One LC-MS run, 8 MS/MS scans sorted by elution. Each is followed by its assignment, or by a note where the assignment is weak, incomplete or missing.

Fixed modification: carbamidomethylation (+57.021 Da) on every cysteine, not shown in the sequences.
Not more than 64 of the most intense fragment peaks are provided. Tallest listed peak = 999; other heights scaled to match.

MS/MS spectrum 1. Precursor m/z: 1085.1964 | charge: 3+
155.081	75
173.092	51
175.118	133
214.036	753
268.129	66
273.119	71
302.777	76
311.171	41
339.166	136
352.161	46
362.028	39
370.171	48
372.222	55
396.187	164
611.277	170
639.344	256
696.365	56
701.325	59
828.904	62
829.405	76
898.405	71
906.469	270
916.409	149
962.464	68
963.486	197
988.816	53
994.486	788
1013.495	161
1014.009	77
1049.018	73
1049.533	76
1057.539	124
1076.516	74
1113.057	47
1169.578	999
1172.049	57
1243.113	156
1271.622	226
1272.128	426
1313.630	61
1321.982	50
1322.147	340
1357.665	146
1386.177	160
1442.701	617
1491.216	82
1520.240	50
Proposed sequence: GSAGPP(ox)GATGFP(ox)GAAGRVGPP(ox)GPSGNAGP(ox)PGP(ox)PGPAGK (confidence 10%); or GSAGPP(ox)GATGFP(ox)GAAGRVGP(ox)PGPSGNAGPP(ox)GP(ox)PGPAGK (confidence 10%); or GSAGPP(ox)GATGFP(ox)GAAGRVGP(ox)PGPSGNAGP(ox)PGPP(ox)GPAGK (confidence 10%)
Same sequence; the site is what is uncertain.
Peaks accounted for (top candidate):
155.081	75	int. GP
173.092	51	int. AT
175.118	133	?
214.036	753	?
268.129	66	int. GPP(ox)
273.119	71	b4
302.777	76	?
311.171	41	?
339.166	136	int. AGPP(ox)
352.161	46	b5-H2O
362.028	39	?
370.171	48	b5
372.222	55	y4
396.187	164	?
611.277	170	b8
639.344	256	y7
696.365	56	y8
701.325	59	?
828.904	62	y19²⁺
829.405	76	y19²⁺+i
898.405	71	b11-H2O
906.469	270	y10
916.409	149	b11
962.464	68	?
963.486	197	y11
988.816	53	?
994.486	788	?
1013.495	161	y35³⁺
1014.009	77	?
1049.018	73	y24²⁺
1049.533	76	?
1057.539	124	?
1076.516	74	?
1113.057	47	y26²⁺
1169.578	999	y27²⁺
1172.049	57	?
1243.113	156	y28²⁺
1271.622	226	y29²⁺
1272.128	426	y29²⁺+i
1313.630	61	y30-NH3²⁺
1321.982	50	?
1322.147	340	y30²⁺
1357.665	146	y31²⁺
1386.177	160	y32²⁺
1442.701	617	y33²⁺
1491.216	82	y34²⁺
1520.240	50	?

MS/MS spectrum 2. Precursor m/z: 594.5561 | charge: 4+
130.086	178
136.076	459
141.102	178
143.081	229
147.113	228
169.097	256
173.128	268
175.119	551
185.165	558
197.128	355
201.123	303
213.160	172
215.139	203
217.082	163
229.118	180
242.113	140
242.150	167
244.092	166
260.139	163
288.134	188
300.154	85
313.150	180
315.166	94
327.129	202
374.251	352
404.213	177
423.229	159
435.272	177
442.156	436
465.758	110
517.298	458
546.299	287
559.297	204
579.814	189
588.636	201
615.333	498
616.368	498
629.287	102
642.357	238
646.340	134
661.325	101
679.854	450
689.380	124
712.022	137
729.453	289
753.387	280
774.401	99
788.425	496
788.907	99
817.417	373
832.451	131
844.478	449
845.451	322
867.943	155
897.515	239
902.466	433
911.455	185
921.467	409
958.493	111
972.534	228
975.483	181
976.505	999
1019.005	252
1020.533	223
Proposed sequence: AAVPSGASTGAFEAVELRDGDK(me)GR (confidence 65%); or AAVPSGASTGAFEAVELRDGD(me)KGR (confidence 20%)
Same sequence; the site is what is uncertain.
Peaks accounted for (top candidate):
130.086	178	?
136.076	459	?
141.102	178	?
143.081	229	b2
147.113	228	?
169.097	256	?
173.128	268	?
175.119	551	y1
185.165	558	?
197.128	355	?
201.123	303	?
213.160	172	?
215.139	203	?
217.082	163	?
229.118	180	?
242.113	140	int. PSG
242.150	167	b3
244.092	166	?
260.139	163	?
288.134	188	?
300.154	85	int. EAV
313.150	180	int. PSGA
315.166	94	int. GDK(me)
327.129	202	?
374.251	352	y3
404.213	177	?
423.229	159	?
435.272	177	?
442.156	436	?
465.758	110	y8²⁺
517.298	458	?
546.299	287	y5
559.297	204	?
579.814	189	y10²⁺
588.636	201	?
615.333	498	y11²⁺
616.368	498	?
629.287	102	?
642.357	238	?
646.340	134	?
661.325	101	y6
679.854	450	y12²⁺
689.380	124	?
712.022	137	y21³⁺
729.453	289	?
753.387	280	y13²⁺
774.401	99	?
788.425	496	?
788.907	99	y14²⁺
817.417	373	?
832.451	131	?
844.478	449	?
845.451	322	?
867.943	155	y16²⁺
897.515	239	?
902.466	433	?
911.455	185	y17²⁺
921.467	409	?
958.493	111	?
972.534	228	?
975.483	181	y19²⁺
976.505	999	?
1019.005	252	y20²⁺
1020.533	223	?

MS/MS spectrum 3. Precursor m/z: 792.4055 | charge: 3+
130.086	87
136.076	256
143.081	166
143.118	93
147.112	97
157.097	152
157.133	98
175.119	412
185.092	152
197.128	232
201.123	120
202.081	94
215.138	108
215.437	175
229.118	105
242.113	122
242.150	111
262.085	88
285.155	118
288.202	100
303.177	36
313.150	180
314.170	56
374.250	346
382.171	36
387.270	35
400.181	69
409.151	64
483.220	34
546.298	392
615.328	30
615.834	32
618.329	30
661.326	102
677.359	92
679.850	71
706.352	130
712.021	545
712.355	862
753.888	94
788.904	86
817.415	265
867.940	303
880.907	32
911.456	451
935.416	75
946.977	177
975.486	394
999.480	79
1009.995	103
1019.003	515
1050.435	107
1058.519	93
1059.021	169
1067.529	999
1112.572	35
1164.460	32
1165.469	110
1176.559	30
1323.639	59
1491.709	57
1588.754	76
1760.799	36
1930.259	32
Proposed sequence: AAVPSGASTGAFEAVELRDGDK(me)GR (confidence 75%)
Peaks accounted for:
130.086	87	?
136.076	256	?
143.081	166	b2
143.118	93	?
147.112	97	?
157.097	152	int. PS-CO
157.133	98	?
175.119	412	y1
185.092	152	int. PS
197.128	232	int. VP
201.123	120	int. VE-CO
202.081	94	?
215.138	108	?
215.437	175	?
229.118	105	int. VE
242.113	122	int. PSG
242.150	111	b3
262.085	88	?
285.155	118	?
288.202	100	?
303.177	36	?
313.150	180	int. PSGA
314.170	56	?
374.250	346	y3
382.171	36	?
387.270	35	?
400.181	69	int. PSGAS
409.151	64	?
483.220	34	?
546.298	392	y5
615.328	30	y11²⁺
615.834	32	y11²⁺+i
618.329	30	?
661.326	102	y6
677.359	92	?
679.850	71	y12²⁺
706.352	130	?
712.021	545	y21³⁺
712.355	862	y21³⁺+i
753.888	94	?
788.904	86	y14²⁺
817.415	265	?
867.940	303	y16²⁺
880.907	32	?
911.456	451	y17²⁺
935.416	75	?
946.977	177	y18²⁺
975.486	394	y19²⁺
999.480	79	b12-H2O
1009.995	103	y20-H2O²⁺
1019.003	515	y20²⁺
1050.435	107	?
1058.519	93	y21-H2O²⁺
1059.021	169	y21-NH3²⁺
1067.529	999	y21²⁺
1112.572	35	?
1164.460	32	?
1165.469	110	?
1176.559	30	?
1323.639	59	?
1491.709	57	?
1588.754	76	?
1760.799	36	?
1930.259	32	?

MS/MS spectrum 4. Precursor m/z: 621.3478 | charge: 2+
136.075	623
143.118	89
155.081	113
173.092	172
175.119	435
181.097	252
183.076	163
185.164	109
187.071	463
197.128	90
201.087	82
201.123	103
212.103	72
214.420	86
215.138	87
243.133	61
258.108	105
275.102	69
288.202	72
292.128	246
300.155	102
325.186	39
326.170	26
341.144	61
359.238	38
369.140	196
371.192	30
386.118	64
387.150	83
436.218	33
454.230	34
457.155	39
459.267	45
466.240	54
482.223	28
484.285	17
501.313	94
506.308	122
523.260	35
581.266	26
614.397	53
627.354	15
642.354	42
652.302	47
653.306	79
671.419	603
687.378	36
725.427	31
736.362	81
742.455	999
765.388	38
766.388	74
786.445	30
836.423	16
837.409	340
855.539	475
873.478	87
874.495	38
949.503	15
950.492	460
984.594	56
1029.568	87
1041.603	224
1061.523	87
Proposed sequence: EAGQ(deam)IAGLNVLR (confidence 99%)
Molecular formula: C53H92N16O18
Calculated mass: 1240.6776 Da
Bonds covered: 9 of 11
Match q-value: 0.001
Peaks accounted for:
136.075	623	?
143.118	89	?
155.081	113	?
173.092	172	a2
175.119	435	y1
181.097	252	?
183.076	163	b2-H2O
185.164	109	?
187.071	463	int. GQ(deam)
197.128	90	?
201.087	82	b2
201.123	103	?
212.103	72	?
214.420	86	?
215.138	87	int. Q(deam)I-CO
243.133	61	int. Q(deam)I
258.108	105	b3
275.102	69	?
288.202	72	y2
292.128	246	?
300.155	102	int. GQ(deam)I
325.186	39	?
326.170	26	?
341.144	61	?
359.238	38	?
369.140	196	b4-H2O
371.192	30	int. AGQ(deam)I
386.118	64	?
387.150	83	b4
436.218	33	?
454.230	34	?
457.155	39	?
459.267	45	?
466.240	54	?
482.223	28	b5-H2O
484.285	17	y4-NH3
501.313	94	y4
506.308	122	?
523.260	35	?
581.266	26	?
614.397	53	y5
627.354	15	?
642.354	42	?
652.302	47	?
653.306	79	?
671.419	603	y6
687.378	36	?
725.427	31	y7-NH3
736.362	81	?
742.455	999	y7
765.388	38	?
766.388	74	?
786.445	30	?
836.423	16	?
837.409	340	b9-H2O
855.539	475	y8
873.478	87	?
874.495	38	?
949.503	15	?
950.492	460	?
984.594	56	?
1029.568	87	?
1041.603	224	y10
1061.523	87	?

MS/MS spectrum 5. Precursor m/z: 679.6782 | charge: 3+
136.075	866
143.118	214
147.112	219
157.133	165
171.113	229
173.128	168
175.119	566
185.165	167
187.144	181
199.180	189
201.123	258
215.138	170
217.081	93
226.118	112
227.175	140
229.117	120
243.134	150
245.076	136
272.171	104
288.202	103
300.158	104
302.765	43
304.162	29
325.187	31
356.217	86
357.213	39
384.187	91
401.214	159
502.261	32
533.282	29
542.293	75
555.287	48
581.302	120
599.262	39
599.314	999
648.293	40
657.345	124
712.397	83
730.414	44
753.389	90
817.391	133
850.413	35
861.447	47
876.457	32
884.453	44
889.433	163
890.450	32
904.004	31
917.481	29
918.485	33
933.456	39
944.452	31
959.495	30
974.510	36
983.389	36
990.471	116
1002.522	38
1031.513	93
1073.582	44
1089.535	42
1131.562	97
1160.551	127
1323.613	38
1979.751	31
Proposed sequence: IKELM(ox)DAVDEYIPTPER at M+2 (confidence 98%)
Molecular formula: C89H143N21O31S
Calculated mass: 2033.9980 Da
Bonds covered: 8 of 16
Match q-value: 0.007
Peaks accounted for:
136.075	866	Y immonium
143.118	214	int. AV-CO
147.112	219	?
157.133	165	?
171.113	229	int. AV
173.128	168	?
175.119	566	y1
185.165	167	?
187.144	181	?
199.180	189	?
201.123	258	?
215.138	170	int. EL-CO
217.081	93	int. DE-CO
226.118	112	?
227.175	140	?
229.117	120	?
243.134	150	int. EL
245.076	136	int. DE
272.171	104	?
288.202	103	?
300.158	104	y5²⁺
302.765	43	?
304.162	29	y2
325.187	31	?
356.217	86	?
357.213	39	?
384.187	91	y3-NH3
401.214	159	y3
502.261	32	y4
533.282	29	?
542.293	75	?
555.287	48	?
581.302	120	y5-H2O
599.262	39	?
599.314	999	y5
648.293	40	?
657.345	124	?
712.397	83	y6
730.414	44	?
753.389	90	?
817.391	133	?
850.413	35	?
861.447	47	?
876.457	32	?
884.453	44	?
889.433	163	?
890.450	32	?
904.004	31	?
917.481	29	?
918.485	33	?
933.456	39	?
944.452	31	?
959.495	30	?
974.510	36	?
983.389	36	?
990.471	116	?
1002.522	38	?
1031.513	93	b9
1073.582	44	?
1089.535	42	?
1131.562	97	?
1160.551	127	b10
1323.613	38	b11
1979.751	31	?

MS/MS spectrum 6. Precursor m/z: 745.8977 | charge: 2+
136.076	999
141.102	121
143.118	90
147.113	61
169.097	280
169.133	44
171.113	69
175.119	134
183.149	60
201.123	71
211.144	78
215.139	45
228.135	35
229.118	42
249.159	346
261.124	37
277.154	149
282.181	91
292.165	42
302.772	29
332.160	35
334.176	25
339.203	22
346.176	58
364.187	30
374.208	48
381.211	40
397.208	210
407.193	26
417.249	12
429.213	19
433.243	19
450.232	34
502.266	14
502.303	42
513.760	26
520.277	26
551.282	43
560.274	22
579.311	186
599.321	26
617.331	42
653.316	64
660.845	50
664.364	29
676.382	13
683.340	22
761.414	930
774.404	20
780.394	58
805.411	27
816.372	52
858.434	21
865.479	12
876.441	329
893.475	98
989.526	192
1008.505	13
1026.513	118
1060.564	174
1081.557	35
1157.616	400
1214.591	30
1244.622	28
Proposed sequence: none found

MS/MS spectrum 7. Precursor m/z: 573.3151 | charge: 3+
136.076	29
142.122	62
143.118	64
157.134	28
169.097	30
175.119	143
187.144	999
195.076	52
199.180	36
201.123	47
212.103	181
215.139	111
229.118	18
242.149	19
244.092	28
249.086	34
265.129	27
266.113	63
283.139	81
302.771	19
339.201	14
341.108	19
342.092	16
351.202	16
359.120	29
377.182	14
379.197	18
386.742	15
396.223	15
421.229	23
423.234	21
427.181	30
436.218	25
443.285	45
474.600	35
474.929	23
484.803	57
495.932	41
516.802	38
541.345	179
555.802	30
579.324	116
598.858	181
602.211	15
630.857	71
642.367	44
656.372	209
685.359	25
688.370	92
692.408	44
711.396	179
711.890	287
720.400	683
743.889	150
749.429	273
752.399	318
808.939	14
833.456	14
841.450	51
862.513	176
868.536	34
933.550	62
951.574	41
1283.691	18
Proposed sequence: TIQN(deam)DIM(ox)LLQLSRR (confidence 98%)
Molecular formula: C72H128N22O24S
Calculated mass: 1716.9193 Da
Bonds covered: 8 of 13
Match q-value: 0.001
Peaks accounted for:
136.076	29	?
142.122	62	?
143.118	64	?
157.134	28	?
169.097	30	?
175.119	143	y1
187.144	999	a2
195.076	52	?
199.180	36	?
201.123	47	?
212.103	181	?
215.139	111	b2
229.118	18	?
242.149	19	?
244.092	28	?
249.086	34	?
265.129	27	?
266.113	63	?
283.139	81	?
302.771	19	?
339.201	14	?
341.108	19	?
342.092	16	?
351.202	16	?
359.120	29	int. QN(deam)D
377.182	14	?
379.197	18	?
386.742	15	y6²⁺
396.223	15	?
421.229	23	?
423.234	21	?
427.181	30	?
436.218	25	?
443.285	45	y7²⁺
474.600	35	?
474.929	23	?
484.803	57	y8-CH4SO²⁺
495.932	41	?
516.802	38	y8²⁺
541.345	179	?
555.802	30	?
579.324	116	?
598.858	181	y10-CH4SO²⁺
602.211	15	?
630.857	71	y10²⁺
642.367	44	y5-NH3
656.372	209	y11-CH4SO²⁺
685.359	25	?
688.370	92	y11²⁺
692.408	44	?
711.396	179	?
711.890	287	?
720.400	683	y12-CH4SO²⁺
743.889	150	y12-NH3²⁺
749.429	273	?
752.399	318	y12²⁺
808.939	14	y13²⁺
833.456	14	?
841.450	51	?
862.513	176	?
868.536	34	y7-NH3
933.550	62	?
951.574	41	?
1283.691	18	?

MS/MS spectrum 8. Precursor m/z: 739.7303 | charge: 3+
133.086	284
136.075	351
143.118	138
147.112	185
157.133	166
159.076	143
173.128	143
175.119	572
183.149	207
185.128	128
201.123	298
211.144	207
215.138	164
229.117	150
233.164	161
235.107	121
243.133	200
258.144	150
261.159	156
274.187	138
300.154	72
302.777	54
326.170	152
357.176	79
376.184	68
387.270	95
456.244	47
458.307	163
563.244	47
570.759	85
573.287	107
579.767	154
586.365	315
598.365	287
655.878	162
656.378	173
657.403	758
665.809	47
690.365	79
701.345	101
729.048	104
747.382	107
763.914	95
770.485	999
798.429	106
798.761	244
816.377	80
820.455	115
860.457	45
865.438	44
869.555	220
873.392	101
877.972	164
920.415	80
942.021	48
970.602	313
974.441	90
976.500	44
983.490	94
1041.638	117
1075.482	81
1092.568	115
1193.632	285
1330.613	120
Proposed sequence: K(me)TDDVAGDGTTTATVLAQALVR (confidence 50%); or KTD(me)DVAGDGTTTATVLAQALVR (confidence 20%); or KTDD(me)VAGDGTTTATVLAQALVR (confidence 20%)
Same sequence; the site is what is uncertain.
Peaks accounted for (top candidate):
133.086	284	?
136.075	351	?
143.118	138	?
147.112	185	?
157.133	166	int. LA-CO
159.076	143	int. GT
173.128	143	int. TV-CO
175.119	572	y1
183.149	207	?
185.128	128	int. LA
201.123	298	int. TV
211.144	207	?
215.138	164	?
229.117	150	?
233.164	161	?
235.107	121	?
243.133	200	?
258.144	150	?
261.159	156	?
274.187	138	y2
300.154	72	?
302.777	54	?
326.170	152	?
357.176	79	?
376.184	68	?
387.270	95	y3
456.244	47	?
458.307	163	y4
563.244	47	?
570.759	85	?
573.287	107	b5
579.767	154	b12-H2O²⁺
586.365	315	y5
598.365	287	?
655.878	162	?
656.378	173	?
657.403	758	y6
665.809	47	b14-H2O²⁺
690.365	79	?
701.345	101	b7
729.048	104	?
747.382	107	?
763.914	95	?
770.485	999	y7
798.429	106	?
798.761	244	?
816.377	80	b8
820.455	115	?
860.457	45	?
865.438	44	?
869.555	220	y8
873.392	101	b9
877.972	164	?
920.415	80	?
942.021	48	?
970.602	313	y9
974.441	90	b10
976.500	44	?
983.490	94	?
1041.638	117	y10
1075.482	81	b11
1092.568	115	?
1193.632	285	?
1330.613	120	b14-H2O

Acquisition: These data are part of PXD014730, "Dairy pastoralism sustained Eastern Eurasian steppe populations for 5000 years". Proteolytic enzyme: trypsin. The mass spectrometer was Q Exactive.